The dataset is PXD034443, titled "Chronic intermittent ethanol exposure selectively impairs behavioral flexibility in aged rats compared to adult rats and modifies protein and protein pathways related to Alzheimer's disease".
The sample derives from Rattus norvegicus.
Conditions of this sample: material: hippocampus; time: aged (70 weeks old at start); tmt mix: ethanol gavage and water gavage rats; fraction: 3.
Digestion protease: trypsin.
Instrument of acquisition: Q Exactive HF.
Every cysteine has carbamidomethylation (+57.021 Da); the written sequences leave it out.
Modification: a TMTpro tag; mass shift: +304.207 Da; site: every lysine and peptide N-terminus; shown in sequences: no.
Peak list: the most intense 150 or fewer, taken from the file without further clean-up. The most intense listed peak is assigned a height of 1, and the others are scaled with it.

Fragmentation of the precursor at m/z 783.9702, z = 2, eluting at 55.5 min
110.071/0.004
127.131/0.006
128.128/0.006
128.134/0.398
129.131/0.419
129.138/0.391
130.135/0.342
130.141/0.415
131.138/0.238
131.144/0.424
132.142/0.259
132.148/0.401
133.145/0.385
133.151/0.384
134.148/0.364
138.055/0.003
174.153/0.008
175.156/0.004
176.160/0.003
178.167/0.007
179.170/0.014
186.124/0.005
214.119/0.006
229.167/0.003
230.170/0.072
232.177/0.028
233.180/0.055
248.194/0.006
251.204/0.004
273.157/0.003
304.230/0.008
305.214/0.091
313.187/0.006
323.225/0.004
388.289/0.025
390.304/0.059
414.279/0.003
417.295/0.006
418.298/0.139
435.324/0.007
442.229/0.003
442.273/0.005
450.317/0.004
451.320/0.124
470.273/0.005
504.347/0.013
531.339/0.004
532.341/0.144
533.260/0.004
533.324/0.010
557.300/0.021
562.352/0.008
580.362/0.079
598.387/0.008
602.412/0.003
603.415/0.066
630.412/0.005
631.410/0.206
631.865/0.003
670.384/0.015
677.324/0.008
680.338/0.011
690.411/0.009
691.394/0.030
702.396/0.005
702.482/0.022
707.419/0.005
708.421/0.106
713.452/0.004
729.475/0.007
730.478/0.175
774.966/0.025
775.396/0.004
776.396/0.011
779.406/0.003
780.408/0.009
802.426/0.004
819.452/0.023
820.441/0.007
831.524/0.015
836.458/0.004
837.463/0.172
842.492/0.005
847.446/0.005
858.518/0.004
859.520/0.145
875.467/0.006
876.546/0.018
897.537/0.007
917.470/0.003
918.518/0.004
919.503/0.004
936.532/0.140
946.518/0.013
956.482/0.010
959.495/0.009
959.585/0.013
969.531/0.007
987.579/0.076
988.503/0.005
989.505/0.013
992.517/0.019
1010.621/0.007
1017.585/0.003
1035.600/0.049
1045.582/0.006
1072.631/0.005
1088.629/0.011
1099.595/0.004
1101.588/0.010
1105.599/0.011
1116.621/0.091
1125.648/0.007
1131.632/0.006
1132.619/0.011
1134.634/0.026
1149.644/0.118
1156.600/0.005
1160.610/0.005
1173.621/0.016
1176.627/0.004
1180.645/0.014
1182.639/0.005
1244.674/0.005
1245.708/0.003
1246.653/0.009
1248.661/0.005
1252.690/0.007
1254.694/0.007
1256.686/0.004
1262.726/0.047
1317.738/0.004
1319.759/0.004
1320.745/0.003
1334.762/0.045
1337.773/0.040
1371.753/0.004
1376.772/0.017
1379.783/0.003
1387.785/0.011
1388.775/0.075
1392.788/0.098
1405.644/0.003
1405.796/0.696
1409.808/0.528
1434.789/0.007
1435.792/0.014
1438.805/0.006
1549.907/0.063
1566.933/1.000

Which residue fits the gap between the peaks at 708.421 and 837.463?
The gap equals 129.042 and corresponds to glutamate (E), which has a residue mass of 129.043.

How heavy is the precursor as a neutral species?
Computed: 1565.926 Da. Method: (m/z − 1.00728) × 2.

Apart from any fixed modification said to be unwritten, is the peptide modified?
None to report.

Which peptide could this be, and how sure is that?
LNVVEQEK
Reliability: confident

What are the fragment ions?
127.131 → tag reporter
128.128 → tag reporter
128.134 → tag reporter
129.131 → tag reporter
129.138 → tag reporter
130.135 → tag reporter
130.141 → tag reporter
131.138 → tag reporter
131.144 → tag reporter
132.142 → tag reporter
132.148 → tag reporter
133.145 → tag reporter
133.151 → tag reporter
134.148 → tag reporter
305.214 → cleaved tag
313.187 → NVV internal
390.304 → a1
418.298 → b1
442.229 → NVVE internal
451.320 → y1
504.347 → a2
532.341 → b2
562.352 → y2-H2O
580.362 → y2
603.415 → a3
631.410 → b3
690.411 → y3-H2O
691.394 → y3-NH3
702.482 → a4
708.421 → y3
713.452 → b4-NH3
730.478 → b4
774.966 → precursor-H2O 2+
819.452 → y4-H2O
820.441 → y4-NH3
831.524 → a5
837.463 → y4
842.492 → b5-NH3
859.520 → b5
918.518 → y5-H2O
919.503 → y5-NH3
936.532 → y5
959.585 → a6
987.579 → b6
1017.585 → y6-H2O
1035.600 → y6
1088.629 → a7
1099.595 → b7-NH3
1116.621 → b7
1131.632 → y7-H2O
1132.619 → y7-NH3
1149.644 → y7
1566.933 → precursor